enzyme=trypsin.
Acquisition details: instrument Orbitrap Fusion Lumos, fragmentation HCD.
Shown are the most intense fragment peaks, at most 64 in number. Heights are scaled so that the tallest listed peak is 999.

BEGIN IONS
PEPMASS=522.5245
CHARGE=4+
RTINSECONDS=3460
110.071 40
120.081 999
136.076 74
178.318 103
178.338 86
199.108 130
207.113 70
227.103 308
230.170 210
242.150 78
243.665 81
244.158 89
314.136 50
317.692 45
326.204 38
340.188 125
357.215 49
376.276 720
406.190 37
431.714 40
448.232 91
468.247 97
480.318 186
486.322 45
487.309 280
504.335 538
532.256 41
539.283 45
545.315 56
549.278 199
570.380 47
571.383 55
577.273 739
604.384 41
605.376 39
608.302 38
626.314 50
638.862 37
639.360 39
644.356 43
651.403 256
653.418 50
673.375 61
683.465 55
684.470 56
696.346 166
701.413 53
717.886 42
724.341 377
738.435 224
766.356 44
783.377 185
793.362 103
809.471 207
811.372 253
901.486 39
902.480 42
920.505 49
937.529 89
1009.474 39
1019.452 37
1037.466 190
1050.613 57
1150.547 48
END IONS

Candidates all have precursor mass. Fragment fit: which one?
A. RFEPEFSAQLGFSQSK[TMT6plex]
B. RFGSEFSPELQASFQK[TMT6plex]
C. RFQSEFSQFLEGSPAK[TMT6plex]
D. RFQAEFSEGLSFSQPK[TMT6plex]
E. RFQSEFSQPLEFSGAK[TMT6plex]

Answer: B

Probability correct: 0.99
Labelled peaks: 120.081 (imm F); 577.273 (b5); 376.276 (y1); 504.335 (y2); 724.341 (b6); 227.103 (PE internal); 487.309 (y2-NH3); 651.403 (y3); 811.372 (b7); 738.435 (y4); 230.170 (cleaved tag); 809.471 (y5); 549.278 (a5); 1037.466 (b9); 783.377 (b14-H2O 2+); 696.346 (a6); 199.108 (PE-CO internal); 340.188 (PEL internal); 793.362 (b7-H2O); 468.247 (PELQ internal); 448.232 (b4); 244.158 (y2-NH3 2+); 937.529 (y6); 242.150 (LQ internal); 673.375 (y10-H2O 2+); 1050.613 (y7); 626.314 (PELQAS internal); 314.136 (SPE internal); 920.505 (y6-NH3); 1150.547 (b10); 486.322 (y2-H2O); 539.283 (PELQA internal); 317.692 (y3-NH3 2+); 1009.474 (a9); 639.360 (y9 2+ M+1); 326.204 (y3 2+); 638.862 (y9 2+); 406.190 (b7 2+); 1019.452 (b9-H2O)